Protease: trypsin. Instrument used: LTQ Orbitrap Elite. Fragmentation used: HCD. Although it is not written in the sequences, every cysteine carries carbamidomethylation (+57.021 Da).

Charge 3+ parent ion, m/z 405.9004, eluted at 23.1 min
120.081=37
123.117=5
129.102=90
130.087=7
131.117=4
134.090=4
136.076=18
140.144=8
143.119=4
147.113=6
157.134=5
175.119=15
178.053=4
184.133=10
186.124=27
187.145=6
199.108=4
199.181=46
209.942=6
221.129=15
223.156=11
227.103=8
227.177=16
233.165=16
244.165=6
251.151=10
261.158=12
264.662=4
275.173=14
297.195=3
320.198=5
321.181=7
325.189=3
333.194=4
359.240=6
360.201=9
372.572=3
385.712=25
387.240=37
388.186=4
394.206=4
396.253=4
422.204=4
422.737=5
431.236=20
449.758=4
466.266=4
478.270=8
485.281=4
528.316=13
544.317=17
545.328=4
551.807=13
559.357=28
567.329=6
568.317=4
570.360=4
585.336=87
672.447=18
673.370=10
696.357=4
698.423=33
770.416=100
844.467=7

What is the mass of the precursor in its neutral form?
Applying (m/z − 1.00728) × 3 yields 1214.679 Da.

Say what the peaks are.
120.081 is F immonium | 175.119 is y1 | 233.165 is a2 | 261.158 is b2 | 333.194 is internal FGK | 360.201 is y3 | 385.712 is y7++ | 431.236 is y4 | 449.758 is y8++ | 478.270 is y9++ | 544.317 is y5 | 551.807 is y10++ | 673.370 is y6 | 770.416 is y7

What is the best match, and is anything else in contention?
LFGKPEIAGQR (confidence 99%)

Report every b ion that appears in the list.
b2.

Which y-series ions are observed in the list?
y1, y3, y4, y5, y6, y7, y8, y9 and y10.